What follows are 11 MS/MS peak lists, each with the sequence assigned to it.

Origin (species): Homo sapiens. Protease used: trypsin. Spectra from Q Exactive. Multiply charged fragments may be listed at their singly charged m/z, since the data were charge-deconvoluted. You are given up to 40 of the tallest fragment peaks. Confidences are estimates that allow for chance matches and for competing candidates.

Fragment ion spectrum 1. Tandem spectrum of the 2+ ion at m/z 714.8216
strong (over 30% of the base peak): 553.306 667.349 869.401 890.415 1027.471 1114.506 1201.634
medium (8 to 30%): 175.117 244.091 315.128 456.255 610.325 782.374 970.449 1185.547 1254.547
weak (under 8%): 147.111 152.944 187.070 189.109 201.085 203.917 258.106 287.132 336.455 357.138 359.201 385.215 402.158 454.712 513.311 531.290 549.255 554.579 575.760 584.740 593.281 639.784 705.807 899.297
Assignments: 175.117 y_1, 359.201 y_3, 456.255 y_4, 553.306 y_5, 610.325 y_6, 667.349 y_7, 782.374 y_8, 869.401 y_9, 970.449 y_10, 1027.471 y_11, 1114.506 y_12, 1185.547 y_13, 593.281 y_13^2, 244.091 b_3, 315.128 b_4, 402.158 b_5, 287.132 a_4, 705.807 precursor-H2O^2, 187.070 internal GE, 201.085 internal EA, 258.106 internal GEA
Hits:
#1 GGEASGTSDGGPPPSR - 99%
Monoisotopic mass: 1427.6277 Da; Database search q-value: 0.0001; Neutral mass: 1427.629 Da

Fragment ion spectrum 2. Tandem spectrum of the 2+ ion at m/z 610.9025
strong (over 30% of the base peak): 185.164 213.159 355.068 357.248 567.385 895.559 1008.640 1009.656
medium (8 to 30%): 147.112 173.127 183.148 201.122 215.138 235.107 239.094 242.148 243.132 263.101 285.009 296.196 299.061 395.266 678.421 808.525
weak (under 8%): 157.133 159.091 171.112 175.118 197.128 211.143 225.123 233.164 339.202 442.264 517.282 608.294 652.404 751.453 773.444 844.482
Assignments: 147.112 y_1, 357.248 y_3, 567.385 y_5, 808.525 y_7, 895.559 y_8, 1008.640 y_9, 213.159 b_2, 678.421 y_6-NH3, 395.266 b_4-H2O, 185.164 a_2, 173.127 internal LS-CO, 183.148 internal PI-CO, 201.122 internal LS, 211.143 internal PI, 242.148 internal LQ, 339.202 internal LQP, 442.264 internal LSLQ
Hits:
#1 LVLSLQPIPLK - 99%
Monoisotopic mass: 1219.7904 Da; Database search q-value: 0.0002; Neutral mass: 1219.790 Da

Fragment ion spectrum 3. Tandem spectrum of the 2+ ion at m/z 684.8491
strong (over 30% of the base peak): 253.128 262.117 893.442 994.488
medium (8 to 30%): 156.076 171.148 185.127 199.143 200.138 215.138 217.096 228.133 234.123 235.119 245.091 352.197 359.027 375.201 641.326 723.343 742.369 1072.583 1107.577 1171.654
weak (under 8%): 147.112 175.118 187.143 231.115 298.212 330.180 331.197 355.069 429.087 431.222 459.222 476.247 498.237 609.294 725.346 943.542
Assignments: 147.112 y_1, 994.488 y_8, 1107.577 y_9, 262.117 b_2, 375.201 b_3, 245.091 b_2-NH3, 234.123 a_2
Hits:
#1 NFIQKNSM[Oxidation]DKK - 90%
Monoisotopic mass: 1367.6867 Da; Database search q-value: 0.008; Neutral mass: 1367.684 Da

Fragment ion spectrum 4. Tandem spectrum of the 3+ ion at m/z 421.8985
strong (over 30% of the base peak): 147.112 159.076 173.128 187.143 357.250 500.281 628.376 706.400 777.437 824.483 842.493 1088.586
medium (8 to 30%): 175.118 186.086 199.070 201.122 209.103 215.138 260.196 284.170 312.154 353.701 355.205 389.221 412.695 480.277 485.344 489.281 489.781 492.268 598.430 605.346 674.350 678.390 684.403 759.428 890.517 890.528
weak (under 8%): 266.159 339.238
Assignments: 147.112 y_1, 284.170 y_2, 355.205 y_3, 492.268 y_4, 605.346 y_5, 706.400 y_6, 353.701 y_6^2, 777.437 y_7, 389.221 y_7^2, 890.517 y_8, 489.281 y_9^2, 159.076 b_2, 266.159 y_2-H2O, 759.428 y_7-H2O, 480.277 y_9-H2O^2, 1088.586 y_10-NH3, 489.781 y_9^2 13C
Hits:
#1 TGQSLATLHAHK - 99%
Monoisotopic mass: 1262.6731 Da; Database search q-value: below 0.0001; Neutral mass: 1262.674 Da

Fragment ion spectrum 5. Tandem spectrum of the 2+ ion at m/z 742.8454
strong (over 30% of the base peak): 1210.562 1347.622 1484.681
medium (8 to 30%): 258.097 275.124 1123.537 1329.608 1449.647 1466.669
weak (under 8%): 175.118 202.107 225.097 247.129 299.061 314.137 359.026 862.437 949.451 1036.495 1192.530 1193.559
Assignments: 175.118 y_1, 862.437 y_8, 1036.495 y_10, 1123.537 y_11, 1210.562 y_12, 1347.622 y_13, 275.124 b_2, 1329.608 y_13-H2O, 247.129 a_2, 1484.681 precursor, 225.097 internal HS
Hits:
#1 HHSSSSQSGSSIQR - 90%
Monoisotopic mass: 1483.6764 Da; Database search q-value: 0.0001; Neutral mass: 1483.676 Da

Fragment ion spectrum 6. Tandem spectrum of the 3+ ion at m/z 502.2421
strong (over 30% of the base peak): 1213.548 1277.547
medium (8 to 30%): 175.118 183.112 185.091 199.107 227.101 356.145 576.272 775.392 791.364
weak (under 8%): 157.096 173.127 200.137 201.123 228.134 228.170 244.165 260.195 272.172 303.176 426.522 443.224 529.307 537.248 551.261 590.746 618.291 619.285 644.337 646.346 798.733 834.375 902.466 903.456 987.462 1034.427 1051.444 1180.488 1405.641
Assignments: 244.165 y_2, 529.307 y_4, 644.337 y_5, 791.364 y_6, 1051.444 y_8, 1180.488 y_9, 590.746 y_9^2, 1277.547 y_10, 426.522 y_10^3, 1405.641 y_11, 228.170 b_2, 1034.427 y_8-NH3, 1213.548 y_10-CH4SO, 199.107 internal PE-CO, 227.101 internal PE, 356.145 internal PEE
Hits:
#1 VKPEEMM[Oxidation]DERPK - 95%
Monoisotopic mass: 1503.7062 Da; Neutral mass: 1503.704 Da

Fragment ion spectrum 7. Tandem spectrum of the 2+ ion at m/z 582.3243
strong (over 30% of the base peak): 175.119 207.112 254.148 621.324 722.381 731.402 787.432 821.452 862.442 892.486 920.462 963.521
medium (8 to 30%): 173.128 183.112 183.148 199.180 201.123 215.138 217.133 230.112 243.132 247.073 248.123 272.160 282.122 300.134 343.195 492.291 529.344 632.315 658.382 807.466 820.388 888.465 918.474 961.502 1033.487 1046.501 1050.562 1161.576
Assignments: 175.119 y_1, 492.291 y_4, 722.381 y_6, 821.452 y_7, 892.486 y_8, 963.521 y_9, 1050.562 y_10, 201.123 b_2, 272.160 b_3, 343.195 b_4, 183.112 b_2-H2O, 254.148 b_3-H2O, 173.128 a_2, 230.112 internal SAA
Hits:
#1 LSAAVTEAFVR - 99%
Monoisotopic mass: 1162.6346 Da; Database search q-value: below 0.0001; Neutral mass: 1162.634 Da

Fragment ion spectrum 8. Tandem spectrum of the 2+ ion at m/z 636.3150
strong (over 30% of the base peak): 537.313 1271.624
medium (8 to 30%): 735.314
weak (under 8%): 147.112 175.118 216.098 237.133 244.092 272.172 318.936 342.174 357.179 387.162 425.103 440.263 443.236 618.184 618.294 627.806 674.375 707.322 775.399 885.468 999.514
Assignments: 175.118 y_1, 272.172 y_2, 440.263 y_4, 537.313 y_5, 674.375 y_6, 885.468 y_8, 443.236 y_8^2, 999.514 y_10, 387.162 b_6, 735.314 b_9, 707.322 a_9, 627.806 precursor-NH3^2, 1271.624 precursor, 216.098 internal GGT
Hits:
#1 GGGTGGPNHPPAPR - 99%
Monoisotopic mass: 1270.6167 Da; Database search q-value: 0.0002; Neutral mass: 1270.615 Da

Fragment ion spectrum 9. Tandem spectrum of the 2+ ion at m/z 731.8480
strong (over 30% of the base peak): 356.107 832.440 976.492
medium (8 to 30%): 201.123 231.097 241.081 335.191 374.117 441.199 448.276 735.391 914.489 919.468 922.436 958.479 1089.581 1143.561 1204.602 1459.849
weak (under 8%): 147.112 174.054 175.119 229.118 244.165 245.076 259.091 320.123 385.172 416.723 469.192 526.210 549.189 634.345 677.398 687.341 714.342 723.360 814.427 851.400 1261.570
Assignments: 147.112 y_1, 335.191 y_3, 448.276 y_4, 634.345 y_6, 735.391 y_7, 832.440 y_8, 416.723 y_8^2, 919.468 y_9, 976.492 y_10, 1089.581 y_11, 1204.602 y_12, 259.091 b_2, 374.117 b_3, 814.427 y_8-H2O, 958.479 y_10-H2O, 241.081 b_2-H2O, 356.107 b_3-H2O, 469.192 b_4-H2O, 526.210 b_5-H2O, 231.097 a_2, 201.123 internal DL-CO, 229.118 internal DL, 245.076 internal ED, 385.172 internal PTGE
Hits:
#1 EEDLGSPTGELTSK - 99%
Monoisotopic mass: 1461.6835 Da; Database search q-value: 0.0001; Neutral mass: 1461.681 Da

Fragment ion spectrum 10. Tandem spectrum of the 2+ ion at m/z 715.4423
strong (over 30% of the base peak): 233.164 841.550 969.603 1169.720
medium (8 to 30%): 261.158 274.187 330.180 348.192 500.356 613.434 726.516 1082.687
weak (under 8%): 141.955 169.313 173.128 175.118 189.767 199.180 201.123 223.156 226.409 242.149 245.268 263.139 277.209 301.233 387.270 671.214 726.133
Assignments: 175.118 y_1, 274.187 y_2, 387.270 y_3, 500.356 y_4, 613.434 y_5, 726.516 y_6, 841.550 y_7, 969.603 y_8, 1082.687 y_9, 1169.720 y_10, 261.158 b_2, 348.192 b_3, 330.180 b_3-H2O, 233.164 a_2, 173.128 internal SL-CO, 201.123 internal SL, 242.149 internal LQ
Hits:
#1 LFSLQDLLLLVR - 99%
Monoisotopic mass: 1428.8704 Da; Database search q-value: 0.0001; Neutral mass: 1428.870 Da

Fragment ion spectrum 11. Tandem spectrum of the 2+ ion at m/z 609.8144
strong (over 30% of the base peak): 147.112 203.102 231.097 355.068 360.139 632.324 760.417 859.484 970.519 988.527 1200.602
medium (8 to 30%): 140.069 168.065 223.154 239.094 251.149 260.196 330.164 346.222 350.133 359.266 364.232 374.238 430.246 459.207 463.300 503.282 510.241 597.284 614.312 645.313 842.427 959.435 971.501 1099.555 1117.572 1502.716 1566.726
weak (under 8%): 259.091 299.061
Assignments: 147.112 y_1, 260.196 y_2, 374.238 y_3, 503.282 y_4, 632.324 y_5, 760.417 y_6, 859.484 y_7, 430.246 y_7^2, 988.527 y_8, 1117.572 y_9, 231.097 b_2, 360.139 b_3, 459.207 b_4, 959.435 b_8, 614.312 y_5-H2O, 970.519 y_8-H2O, 971.501 y_8-NH3, 1099.555 y_9-H2O, 203.102 a_2, 259.091 internal EE
Hits:
#1 TEEVKEENLK - 99%
Monoisotopic mass: 1217.6139 Da; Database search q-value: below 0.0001; Neutral mass: 1217.614 Da